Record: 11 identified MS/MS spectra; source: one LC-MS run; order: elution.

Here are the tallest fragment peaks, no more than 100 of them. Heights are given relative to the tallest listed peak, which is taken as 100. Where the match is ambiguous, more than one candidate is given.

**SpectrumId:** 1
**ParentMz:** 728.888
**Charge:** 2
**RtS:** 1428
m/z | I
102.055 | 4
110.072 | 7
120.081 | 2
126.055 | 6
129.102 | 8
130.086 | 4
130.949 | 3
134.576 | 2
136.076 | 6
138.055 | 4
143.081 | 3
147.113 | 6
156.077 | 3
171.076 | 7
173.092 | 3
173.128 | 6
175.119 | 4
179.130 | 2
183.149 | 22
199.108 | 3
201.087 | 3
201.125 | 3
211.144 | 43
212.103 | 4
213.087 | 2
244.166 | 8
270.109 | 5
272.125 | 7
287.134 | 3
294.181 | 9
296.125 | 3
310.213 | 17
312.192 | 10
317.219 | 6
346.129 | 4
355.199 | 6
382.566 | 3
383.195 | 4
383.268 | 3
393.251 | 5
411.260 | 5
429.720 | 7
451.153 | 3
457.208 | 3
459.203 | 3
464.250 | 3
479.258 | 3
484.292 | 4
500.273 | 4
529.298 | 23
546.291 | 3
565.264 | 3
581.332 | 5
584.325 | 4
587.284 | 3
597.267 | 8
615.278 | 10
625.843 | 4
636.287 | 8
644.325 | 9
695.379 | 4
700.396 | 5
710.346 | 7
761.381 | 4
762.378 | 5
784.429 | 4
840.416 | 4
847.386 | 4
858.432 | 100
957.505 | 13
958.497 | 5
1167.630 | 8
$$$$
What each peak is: 129.10 -> y1-H2O, 130.09 -> y1-NH3, 147.11 -> y1, 171.08 -> b2-H2O, 244.17 -> y2, 272.13 -> b3-H2O, 294.18 -> internal TPL-H2O, 310.21 -> internal PLV, 312.19 -> internal TPL, 411.26 -> internal TPLV, 429.72 -> y10(2+), 457.21 -> internal PSGASG, 479.26 -> y11(2+), 500.27 -> b5, 546.29 -> y6, 581.33 -> b6-H2O, 584.33 -> y13(2+), 625.84 -> y14-H2O(2+), 761.38 -> y9, 840.42 -> y10-H2O, 858.43 -> y10, 957.51 -> y11, 1167.63 -> y13
Possible sequences:
* TSTPLVPSGASGSAPK 0.90
Molecular formula: C62H105N17O23
Calculated monoisotopic mass: 1455.7569 Da
Share of listed intensity explained: 45%
Stretches of unproven order: T1-T3, P4-L5, S8-A10, S11-A14

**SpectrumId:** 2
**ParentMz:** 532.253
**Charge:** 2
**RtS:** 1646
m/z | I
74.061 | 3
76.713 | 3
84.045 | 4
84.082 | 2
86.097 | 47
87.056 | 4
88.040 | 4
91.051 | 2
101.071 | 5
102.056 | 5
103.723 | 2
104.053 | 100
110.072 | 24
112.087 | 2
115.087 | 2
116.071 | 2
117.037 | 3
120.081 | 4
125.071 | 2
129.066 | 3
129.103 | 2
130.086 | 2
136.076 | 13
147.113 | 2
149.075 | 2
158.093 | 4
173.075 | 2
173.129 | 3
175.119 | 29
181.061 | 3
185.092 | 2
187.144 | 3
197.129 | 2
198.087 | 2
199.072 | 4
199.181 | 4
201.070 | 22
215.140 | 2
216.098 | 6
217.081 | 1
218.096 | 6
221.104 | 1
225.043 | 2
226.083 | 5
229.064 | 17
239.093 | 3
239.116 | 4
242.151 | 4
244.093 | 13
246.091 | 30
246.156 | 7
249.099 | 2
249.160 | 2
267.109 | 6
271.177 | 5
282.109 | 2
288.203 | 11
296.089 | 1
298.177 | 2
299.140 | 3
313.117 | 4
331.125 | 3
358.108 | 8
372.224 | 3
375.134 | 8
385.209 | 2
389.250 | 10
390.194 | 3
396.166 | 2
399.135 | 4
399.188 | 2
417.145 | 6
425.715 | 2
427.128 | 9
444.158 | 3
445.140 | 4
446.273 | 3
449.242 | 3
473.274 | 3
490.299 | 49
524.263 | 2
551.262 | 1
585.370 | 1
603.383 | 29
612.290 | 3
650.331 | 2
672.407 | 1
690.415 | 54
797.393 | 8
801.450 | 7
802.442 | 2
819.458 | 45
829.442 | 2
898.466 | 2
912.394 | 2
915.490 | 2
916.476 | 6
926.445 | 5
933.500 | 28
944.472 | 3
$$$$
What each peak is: 84.05 -> immonium E-H2O, 87.06 -> immonium N, 88.04 -> immonium D, 102.06 -> immonium E, 110.07 -> immonium H, 112.09 -> immonium R-NH3, 120.08 -> immonium F, 158.09 -> y1-NH3, 175.12 -> y1, 239.12 -> a2, 249.10 -> b2-H2O, 267.11 -> b2, 390.19 -> y6-H2O(2+), 396.17 -> b3-H2O, 551.26 -> y4, 650.33 -> y5, 797.39 -> y6, 926.45 -> y7
Possible sequences:
* HEFVNFDR 0.90
Molecular formula: C48H66N14O14
Calculated monoisotopic mass: 1062.4883 Da
Share of listed intensity explained: 14%
Stretches of unproven order: N5-D7

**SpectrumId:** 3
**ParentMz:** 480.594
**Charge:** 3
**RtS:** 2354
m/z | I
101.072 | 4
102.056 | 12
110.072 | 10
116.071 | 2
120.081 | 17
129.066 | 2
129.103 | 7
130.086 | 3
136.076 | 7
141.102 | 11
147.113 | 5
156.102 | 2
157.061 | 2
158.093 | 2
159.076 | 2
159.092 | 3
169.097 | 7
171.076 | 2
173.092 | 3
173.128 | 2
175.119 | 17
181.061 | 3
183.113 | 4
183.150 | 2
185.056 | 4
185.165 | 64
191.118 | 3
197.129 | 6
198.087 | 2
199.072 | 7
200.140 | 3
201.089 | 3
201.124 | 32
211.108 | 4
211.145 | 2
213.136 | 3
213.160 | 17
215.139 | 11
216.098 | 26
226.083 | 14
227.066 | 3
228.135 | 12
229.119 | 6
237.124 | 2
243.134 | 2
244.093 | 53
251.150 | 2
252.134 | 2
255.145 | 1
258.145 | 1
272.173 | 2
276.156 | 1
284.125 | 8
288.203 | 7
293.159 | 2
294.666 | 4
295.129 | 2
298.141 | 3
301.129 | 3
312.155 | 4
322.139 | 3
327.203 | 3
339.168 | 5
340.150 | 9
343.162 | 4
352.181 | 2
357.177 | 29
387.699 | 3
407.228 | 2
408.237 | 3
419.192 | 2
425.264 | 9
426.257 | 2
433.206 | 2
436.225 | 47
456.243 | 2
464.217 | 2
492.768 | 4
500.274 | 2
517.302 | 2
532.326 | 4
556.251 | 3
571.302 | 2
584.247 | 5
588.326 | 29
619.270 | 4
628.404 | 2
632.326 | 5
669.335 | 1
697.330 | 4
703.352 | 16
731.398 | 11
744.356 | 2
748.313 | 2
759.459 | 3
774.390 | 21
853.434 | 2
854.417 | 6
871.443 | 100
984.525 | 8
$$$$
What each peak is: 102.06 -> immonium E, 110.07 -> immonium H, 136.08 -> immonium Y, 141.10 -> internal PA-CO, 158.09 -> y1-NH3, 169.10 -> internal PA, 175.12 -> y1, 183.15 -> internal LP-CO, 185.17 -> a2, 200.14 -> internal LN-CO, 211.15 -> internal LP, 213.14 -> y3(2+), 213.16 -> b2, 215.14 -> internal EL-CO, 216.10 -> internal NE-CO, 226.08 -> internal NE-H2O, 228.14 -> internal LN, 243.13 -> internal EL, 244.09 -> internal NE, 251.15 -> internal HL, 284.13 -> internal PAD, 288.20 -> y2, 294.67 -> y4(2+), 301.13 -> internal YH, 327.20 -> b3, 339.17 -> internal LNE-H2O, 352.18 -> y5(2+), 357.18 -> internal LNE, 387.70 -> y6(2+), 408.24 -> y3-NH3, 425.26 -> y3, 436.23 -> y7(2+), 456.24 -> b4, 492.77 -> y8(2+), 571.30 -> y4-NH3, 584.25 -> internal PADYH, 588.33 -> y4, 697.33 -> internal PADYHL, 703.35 -> y5, 774.39 -> y6, 853.43 -> y7-H2O, 854.42 -> y7-NH3, 871.44 -> y7, 984.53 -> y8
Possible sequences:
* VLNELPADYHLR 0.99
Molecular formula: C65H102N18O19
Calculated monoisotopic mass: 1438.7569 Da
Share of listed intensity explained: 73%
Stretches of unproven order: V1-L2

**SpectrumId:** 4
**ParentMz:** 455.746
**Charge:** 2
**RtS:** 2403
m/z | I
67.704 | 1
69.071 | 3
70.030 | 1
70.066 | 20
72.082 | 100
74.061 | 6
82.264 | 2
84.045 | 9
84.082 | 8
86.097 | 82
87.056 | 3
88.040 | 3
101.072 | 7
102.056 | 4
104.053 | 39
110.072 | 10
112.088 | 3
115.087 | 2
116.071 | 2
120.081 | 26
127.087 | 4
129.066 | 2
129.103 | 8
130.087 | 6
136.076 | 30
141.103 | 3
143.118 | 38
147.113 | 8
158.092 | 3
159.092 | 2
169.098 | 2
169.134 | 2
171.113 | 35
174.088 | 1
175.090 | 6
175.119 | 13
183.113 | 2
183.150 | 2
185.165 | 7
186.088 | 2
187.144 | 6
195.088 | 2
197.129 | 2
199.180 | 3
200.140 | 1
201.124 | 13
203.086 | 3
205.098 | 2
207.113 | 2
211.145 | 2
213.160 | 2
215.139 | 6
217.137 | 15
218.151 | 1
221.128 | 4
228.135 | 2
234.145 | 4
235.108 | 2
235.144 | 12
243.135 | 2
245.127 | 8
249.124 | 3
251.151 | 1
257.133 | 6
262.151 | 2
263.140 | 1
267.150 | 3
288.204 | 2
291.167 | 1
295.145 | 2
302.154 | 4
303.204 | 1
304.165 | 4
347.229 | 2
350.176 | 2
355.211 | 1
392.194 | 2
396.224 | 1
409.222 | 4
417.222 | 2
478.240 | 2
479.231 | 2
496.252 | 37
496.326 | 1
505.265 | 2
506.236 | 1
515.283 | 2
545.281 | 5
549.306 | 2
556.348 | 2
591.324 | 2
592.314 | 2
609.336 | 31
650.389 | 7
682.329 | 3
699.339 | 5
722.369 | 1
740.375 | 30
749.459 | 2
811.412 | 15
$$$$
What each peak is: 72.08 -> immonium V, 86.10 -> immonium L/I, 104.05 -> immonium M, 112.09 -> immonium R-NH3, 120.08 -> immonium F, 143.12 -> a2, 158.09 -> y1-NH3, 171.11 -> b2, 175.09 -> internal AM-CO, 175.12 -> y1, 183.11 -> internal LS-H2O, 201.12 -> internal LS, 203.09 -> internal AM, 207.11 -> internal SF-CO, 235.11 -> internal SF, 245.13 -> y2-NH3, 262.15 -> y2, 302.15 -> b3, 392.19 -> y3-NH3, 409.22 -> y3, 478.24 -> y4-H2O, 479.23 -> internal MLSF, 496.25 -> y4, 591.32 -> y5-H2O, 592.31 -> y5-NH3, 609.34 -> y5, 722.37 -> y6-H2O, 740.38 -> y6, 811.41 -> y7
Possible sequences:
* VAMLSFSR 0.99
Molecular formula: C40H67N11O11S
Calculated monoisotopic mass: 909.4742 Da
Share of listed intensity explained: 64%
Stretches of unproven order: none

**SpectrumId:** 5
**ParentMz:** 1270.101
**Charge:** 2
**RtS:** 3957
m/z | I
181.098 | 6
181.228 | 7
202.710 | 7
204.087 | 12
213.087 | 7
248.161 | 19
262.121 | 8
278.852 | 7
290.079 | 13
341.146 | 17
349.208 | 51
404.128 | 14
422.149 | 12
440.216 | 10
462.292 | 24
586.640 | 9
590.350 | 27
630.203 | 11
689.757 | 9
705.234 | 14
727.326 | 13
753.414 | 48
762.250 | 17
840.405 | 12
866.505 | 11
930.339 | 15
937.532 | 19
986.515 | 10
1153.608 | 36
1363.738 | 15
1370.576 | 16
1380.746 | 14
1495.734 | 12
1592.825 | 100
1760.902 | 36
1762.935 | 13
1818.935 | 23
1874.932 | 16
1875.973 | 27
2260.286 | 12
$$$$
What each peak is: 213.09 -> internal PD, 248.16 -> y2, 262.12 -> b2, 290.08 -> internal C[Carbamidomethyl]E, 341.15 -> internal PDQ, 349.21 -> y3, 422.15 -> b3, 440.22 -> internal PDQV, 462.29 -> y4, 590.35 -> y5, 705.23 -> b6-NH3, 753.41 -> y6, 762.25 -> b7-NH3, 866.51 -> y7, 930.34 -> b9-NH3, 937.53 -> y8, 1153.61 -> y10, 1380.75 -> y12, 1592.83 -> y14, 1760.90 -> y16, 1874.93 -> y18
Possible sequences:
* FNC[Carbamidomethyl]ENGGPAPDQVTDAIYQITTK 0.99
Molecular formula: C109H167N29O39S
Calculated monoisotopic mass: 2538.1697 Da
Share of listed intensity explained: 68%
Stretches of unproven order: F1-N2, E4-N5, P8-A9, P10-D11, Q12-V13, T14-D15, T22-K23

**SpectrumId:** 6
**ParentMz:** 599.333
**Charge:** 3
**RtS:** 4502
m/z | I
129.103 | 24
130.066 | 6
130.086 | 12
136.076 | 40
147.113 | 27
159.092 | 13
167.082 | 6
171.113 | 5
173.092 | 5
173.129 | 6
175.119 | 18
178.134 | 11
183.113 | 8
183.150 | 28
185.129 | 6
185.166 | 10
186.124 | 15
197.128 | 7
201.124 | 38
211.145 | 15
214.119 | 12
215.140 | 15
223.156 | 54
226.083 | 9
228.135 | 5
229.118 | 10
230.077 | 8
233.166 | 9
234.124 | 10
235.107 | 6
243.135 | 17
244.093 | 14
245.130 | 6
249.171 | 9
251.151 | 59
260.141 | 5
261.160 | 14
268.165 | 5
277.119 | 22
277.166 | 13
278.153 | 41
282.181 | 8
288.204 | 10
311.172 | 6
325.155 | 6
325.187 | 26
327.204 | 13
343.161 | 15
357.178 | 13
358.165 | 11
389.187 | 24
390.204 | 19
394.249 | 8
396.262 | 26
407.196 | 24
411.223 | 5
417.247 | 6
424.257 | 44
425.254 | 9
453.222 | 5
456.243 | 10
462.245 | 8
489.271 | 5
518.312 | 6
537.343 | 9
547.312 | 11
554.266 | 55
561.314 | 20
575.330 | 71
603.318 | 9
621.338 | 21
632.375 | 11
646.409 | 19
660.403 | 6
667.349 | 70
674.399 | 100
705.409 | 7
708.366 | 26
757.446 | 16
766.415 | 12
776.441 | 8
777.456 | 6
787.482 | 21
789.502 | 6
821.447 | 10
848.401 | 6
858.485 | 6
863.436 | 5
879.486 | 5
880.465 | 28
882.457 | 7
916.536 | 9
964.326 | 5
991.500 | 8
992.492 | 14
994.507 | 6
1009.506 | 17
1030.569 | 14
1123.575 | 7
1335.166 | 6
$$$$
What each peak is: 129.10 -> y1-H2O, 130.09 -> y1-NH3, 147.11 -> y1, 171.11 -> internal IG, 183.15 -> internal IP-CO, 186.12 -> internal NV-CO, 211.15 -> internal IP, 214.12 -> internal NV, 215.14 -> internal LE-CO, 223.16 -> a2, 226.08 -> internal EN-H2O, 228.14 -> internal IGG, 233.17 -> internal IF-CO, 243.14 -> internal LE, 244.09 -> internal EN, 251.15 -> b2, 260.14 -> y2-H2O, 261.16 -> internal IF, 268.17 -> internal PIG, 277.12 -> internal FE, 278.15 -> y2, 325.19 -> internal PIGG, 327.20 -> internal NVI, 343.16 -> internal ENV, 357.18 -> internal LEN, 389.19 -> y3-H2O, 390.20 -> internal IFE, 394.25 -> b8(2+), 407.20 -> y3, 424.26 -> internal PIGGV, 456.24 -> internal VLEN, 489.27 -> internal VIFE, 518.31 -> b5, 537.34 -> internal PIGGVL, 554.27 -> y4, 575.33 -> b6, 646.41 -> a7, 667.35 -> y5, 674.40 -> b7, 766.42 -> y6, 787.48 -> b8, 821.45 -> y15-NH3(2+), 863.44 -> y7-NH3, 880.47 -> y7, 916.54 -> b9, 991.50 -> y8-H2O, 1009.51 -> y8, 1030.57 -> b10
Possible sequences:
* HIPIGGVLENVIFEMK 0.99
Molecular formula: C83H134N20O22S
Calculated monoisotopic mass: 1794.9702 Da
Share of listed intensity explained: 66%
Stretches of unproven order: H1-I2, P3-G5

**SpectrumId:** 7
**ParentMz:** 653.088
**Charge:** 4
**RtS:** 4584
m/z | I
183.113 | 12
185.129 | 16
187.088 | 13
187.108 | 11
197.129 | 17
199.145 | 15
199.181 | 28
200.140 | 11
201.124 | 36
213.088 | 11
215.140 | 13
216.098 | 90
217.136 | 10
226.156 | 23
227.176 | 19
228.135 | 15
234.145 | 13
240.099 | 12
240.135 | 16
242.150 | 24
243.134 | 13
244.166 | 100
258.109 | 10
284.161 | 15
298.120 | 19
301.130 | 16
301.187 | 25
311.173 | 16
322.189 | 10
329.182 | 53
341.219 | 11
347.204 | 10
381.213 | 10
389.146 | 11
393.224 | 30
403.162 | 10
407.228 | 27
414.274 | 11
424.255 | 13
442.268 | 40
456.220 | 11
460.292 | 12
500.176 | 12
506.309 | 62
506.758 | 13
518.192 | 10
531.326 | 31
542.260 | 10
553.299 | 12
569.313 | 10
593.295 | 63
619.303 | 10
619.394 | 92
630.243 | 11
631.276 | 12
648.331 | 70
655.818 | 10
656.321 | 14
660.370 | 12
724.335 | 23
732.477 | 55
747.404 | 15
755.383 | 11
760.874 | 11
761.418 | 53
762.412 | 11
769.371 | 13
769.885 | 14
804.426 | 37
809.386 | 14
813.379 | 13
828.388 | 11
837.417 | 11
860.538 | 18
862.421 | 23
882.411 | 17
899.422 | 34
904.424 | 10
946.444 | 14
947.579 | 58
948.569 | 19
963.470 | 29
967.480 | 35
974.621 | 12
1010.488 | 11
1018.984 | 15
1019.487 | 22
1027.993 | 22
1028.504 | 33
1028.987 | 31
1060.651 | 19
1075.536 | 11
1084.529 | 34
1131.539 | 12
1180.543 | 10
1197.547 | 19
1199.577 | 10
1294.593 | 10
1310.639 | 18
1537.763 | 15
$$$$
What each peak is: 183.11 -> b2-H2O, 201.12 -> b2, 216.10 -> internal SGA, 226.16 -> y2-H2O, 240.14 -> b3-H2O, 242.15 -> internal GAL, 244.17 -> y2, 301.19 -> a4, 311.17 -> b4-H2O, 329.18 -> b4, 341.22 -> internal NIL, 403.16 -> internal SEW, 407.23 -> y3, 414.27 -> a5, 424.26 -> b5-H2O, 442.27 -> b5, 542.26 -> y8(2+), 655.82 -> y10(2+), 656.32 -> y10(2+)+i, 760.87 -> y12-NH3(2+), 809.39 -> y6, 862.42 -> y13(2+), 904.42 -> y14-NH3(2+), 946.44 -> y7, 963.47 -> y15(2+), 1018.98 -> y16-H2O(2+), 1019.49 -> y16-NH3(2+), 1027.99 -> y16(2+), 1075.54 -> y17-H2O(2+), 1084.53 -> y17(2+), 1197.55 -> y9, 1310.64 -> y10, 1537.76 -> y12
Possible sequences:
* ISGALLETTWNILNHHSEWYPK 0.99
Molecular formula: C121H177N31O34
Calculated monoisotopic mass: 2608.3074 Da
Share of listed intensity explained: 36%
Stretches of unproven order: I1-S2, G3-A4, N11-I12, S17-W19, P21-K22
Further peaks fit a co-eluting peptide: VVSQENNGAISQLILAFR [z=3] - 199.15 -> b2, 322.19 -> y2, 393.22 -> y3, 506.31 -> y4, 619.39 -> y5, 732.48 -> y6, 828.39 -> b8, 860.54 -> y7, 899.42 -> b9, 1060.65 -> y9

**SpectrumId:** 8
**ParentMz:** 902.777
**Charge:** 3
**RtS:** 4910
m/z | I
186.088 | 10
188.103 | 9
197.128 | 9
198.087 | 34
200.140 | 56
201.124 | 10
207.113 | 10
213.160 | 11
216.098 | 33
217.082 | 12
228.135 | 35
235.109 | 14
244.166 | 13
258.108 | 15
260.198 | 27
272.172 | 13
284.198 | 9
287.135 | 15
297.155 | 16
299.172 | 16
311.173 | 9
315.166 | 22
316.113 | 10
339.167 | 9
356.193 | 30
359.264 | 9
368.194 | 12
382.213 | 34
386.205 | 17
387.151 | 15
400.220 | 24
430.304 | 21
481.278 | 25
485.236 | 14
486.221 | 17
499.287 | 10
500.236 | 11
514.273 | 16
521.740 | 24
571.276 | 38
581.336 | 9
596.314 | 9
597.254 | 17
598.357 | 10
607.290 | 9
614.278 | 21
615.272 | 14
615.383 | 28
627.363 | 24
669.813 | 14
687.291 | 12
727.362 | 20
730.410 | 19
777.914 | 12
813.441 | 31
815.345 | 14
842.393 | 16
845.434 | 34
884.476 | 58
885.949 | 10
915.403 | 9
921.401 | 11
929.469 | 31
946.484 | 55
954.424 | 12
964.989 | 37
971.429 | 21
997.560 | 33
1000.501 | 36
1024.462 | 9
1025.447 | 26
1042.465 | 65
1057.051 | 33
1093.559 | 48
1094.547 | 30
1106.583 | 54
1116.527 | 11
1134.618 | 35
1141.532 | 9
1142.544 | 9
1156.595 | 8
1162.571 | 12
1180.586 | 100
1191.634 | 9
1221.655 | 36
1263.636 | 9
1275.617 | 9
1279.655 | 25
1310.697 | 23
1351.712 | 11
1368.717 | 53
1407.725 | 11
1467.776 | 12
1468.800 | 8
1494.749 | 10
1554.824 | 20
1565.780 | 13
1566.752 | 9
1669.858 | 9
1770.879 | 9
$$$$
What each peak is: 198.09 -> internal ASG-H2O, 200.14 -> a2, 216.10 -> internal ASG, 228.14 -> b2, 260.20 -> y2, 284.20 -> internal AVL, 287.14 -> internal ASGA, 299.17 -> internal QAV, 315.17 -> internal VASG, 316.11 -> internal DEA, 339.17 -> b3-NH3, 356.19 -> b3, 359.26 -> y3, 387.15 -> internal QEE, 430.30 -> y4, 485.24 -> b4, 500.24 -> internal IQEE, 597.25 -> b5-NH3, 598.36 -> y6-NH3, 614.28 -> b5, 615.38 -> y6, 727.36 -> b6, 730.41 -> y7, 842.39 -> b7, 845.43 -> y8, 929.47 -> y9-NH3, 946.48 -> y9, 971.43 -> b8, 1024.46 -> b9-H2O, 1025.45 -> b9-NH3, 1042.47 -> b9, 1093.56 -> y10, 1141.53 -> b10, 1142.54 -> b10+i, 1162.57 -> y11-H2O, 1180.59 -> y11, 1279.66 -> y12, 1407.73 -> y14, 1494.75 -> y15, 1565.78 -> y16
Possible sequences:
* NIQEELDEAVASGAVSFTDDGQAVLK 0.99
Molecular formula: C115H184N30O45
Calculated monoisotopic mass: 2705.3032 Da
Share of listed intensity explained: 47%
Stretches of unproven order: N1-I2, G13-A14, G21-Q22, L25-K26

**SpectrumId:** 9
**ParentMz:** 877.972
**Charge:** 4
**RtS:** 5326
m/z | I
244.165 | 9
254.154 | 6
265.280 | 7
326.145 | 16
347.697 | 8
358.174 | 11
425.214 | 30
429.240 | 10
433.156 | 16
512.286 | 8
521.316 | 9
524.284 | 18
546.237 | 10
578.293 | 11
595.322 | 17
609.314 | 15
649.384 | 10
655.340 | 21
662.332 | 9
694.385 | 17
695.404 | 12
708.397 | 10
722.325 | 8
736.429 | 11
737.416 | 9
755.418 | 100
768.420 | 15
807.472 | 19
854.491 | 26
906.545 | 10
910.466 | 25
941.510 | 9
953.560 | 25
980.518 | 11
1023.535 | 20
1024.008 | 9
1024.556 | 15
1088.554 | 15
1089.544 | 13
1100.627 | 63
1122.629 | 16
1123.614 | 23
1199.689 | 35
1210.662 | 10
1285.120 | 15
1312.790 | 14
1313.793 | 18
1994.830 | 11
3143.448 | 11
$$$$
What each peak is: 326.15 -> internal PNN, 358.17 -> internal GSNV, 425.21 -> internal PNNV, 521.32 -> y4, 524.28 -> internal PNNVV, 595.32 -> internal PNNVVA, 609.31 -> internal PHQFV, 736.43 -> b7, 755.42 -> y6, 807.47 -> b8, 854.49 -> y7, 906.55 -> b9, 953.56 -> y8, 1023.54 -> y18(2+), 1100.63 -> y9, 1122.63 -> b11, 1199.69 -> y10, 1312.79 -> y11, 1313.79 -> y11+i
Possible sequences:
* VLPNNVVAVTDLVESC[Carbamidomethyl]EGSNVLVFVVPHQFVK 0.90
Molecular formula: C159H254N40O47S
Calculated monoisotopic mass: 3507.8436 Da
Share of listed intensity explained: 57%
Stretches of unproven order: V1-V7, T10-D11, L12-E14, S15-V21, P27-H28, Q29-K32

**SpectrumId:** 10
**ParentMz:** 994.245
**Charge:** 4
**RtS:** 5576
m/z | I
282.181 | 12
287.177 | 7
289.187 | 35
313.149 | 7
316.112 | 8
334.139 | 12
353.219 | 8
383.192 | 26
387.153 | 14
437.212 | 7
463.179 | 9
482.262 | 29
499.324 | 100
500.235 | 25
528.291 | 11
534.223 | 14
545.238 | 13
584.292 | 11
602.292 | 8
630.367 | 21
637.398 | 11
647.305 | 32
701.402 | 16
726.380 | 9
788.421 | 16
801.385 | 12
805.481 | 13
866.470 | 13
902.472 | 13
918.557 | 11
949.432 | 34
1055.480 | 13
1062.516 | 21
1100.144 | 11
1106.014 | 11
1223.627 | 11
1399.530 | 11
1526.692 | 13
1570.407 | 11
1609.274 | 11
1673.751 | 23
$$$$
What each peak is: 282.18 -> internal PIA, 289.19 -> y3, 313.15 -> internal TPN, 316.11 -> internal EDA, 334.14 -> internal DAF, 353.22 -> internal PIAA, 383.19 -> internal PGLD, 437.21 -> internal PNPQ, 463.18 -> internal EDAF, 482.26 -> internal PGLDV, 499.32 -> y5, 500.24 -> b5, 545.24 -> internal PQFGD, 630.37 -> y6, 647.31 -> b6, 701.40 -> y7, 801.39 -> b8, 902.47 -> y9, 949.43 -> y17(2+), 1062.52 -> y10
Possible sequences:
* AIEDAFPGLDVPLLLAETPNPQFGDYQC[Carbamidomethyl]NSAMPIAAK 0.90
Molecular formula: C178H273N43O56S2
Calculated monoisotopic mass: 3972.9278 Da
Share of listed intensity explained: 63%
Stretches of unproven order: A1-A5, P7-G8, L9-N20, P21-Q27, N29-S30, P33-I34, A35-K37

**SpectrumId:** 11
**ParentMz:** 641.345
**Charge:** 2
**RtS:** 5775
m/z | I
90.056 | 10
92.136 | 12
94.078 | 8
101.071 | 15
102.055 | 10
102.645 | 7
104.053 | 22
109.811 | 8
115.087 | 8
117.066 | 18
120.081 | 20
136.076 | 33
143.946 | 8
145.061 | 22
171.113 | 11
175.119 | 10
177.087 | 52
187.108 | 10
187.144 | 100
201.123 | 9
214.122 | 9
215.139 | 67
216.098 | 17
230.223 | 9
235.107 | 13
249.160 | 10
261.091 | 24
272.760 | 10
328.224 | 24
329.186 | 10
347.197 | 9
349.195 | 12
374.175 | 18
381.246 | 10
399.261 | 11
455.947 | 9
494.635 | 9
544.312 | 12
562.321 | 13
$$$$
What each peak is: 90.06 -> y1, 102.06 -> immonium E, 104.05 -> immonium M, 117.07 -> internal GS-CO, 136.08 -> immonium Y, 145.06 -> internal GS, 171.11 -> internal LG, 177.09 -> y2, 187.14 -> a2, 215.14 -> b2, 216.10 -> y3-H2O, 235.11 -> internal AY, 261.09 -> internal ME, 328.22 -> b3, 329.19 -> y4-H2O, 347.20 -> y4, 374.18 -> internal IME, 381.25 -> b4-H2O, 399.26 -> b4, 544.31 -> b5-H2O, 562.32 -> b5
Possible sequences:
* TLLAYIMELGSA 0.99
Molecular formula: C58H96N12O18S
Calculated monoisotopic mass: 1280.6686 Da
Share of listed intensity explained: 74%
Stretches of unproven order: T1-L2, I6-E8, L9-G10

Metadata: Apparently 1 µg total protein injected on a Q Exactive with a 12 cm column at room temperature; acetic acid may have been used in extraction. Digestion was done with trypsin. MS/MS fragmentation: HCD.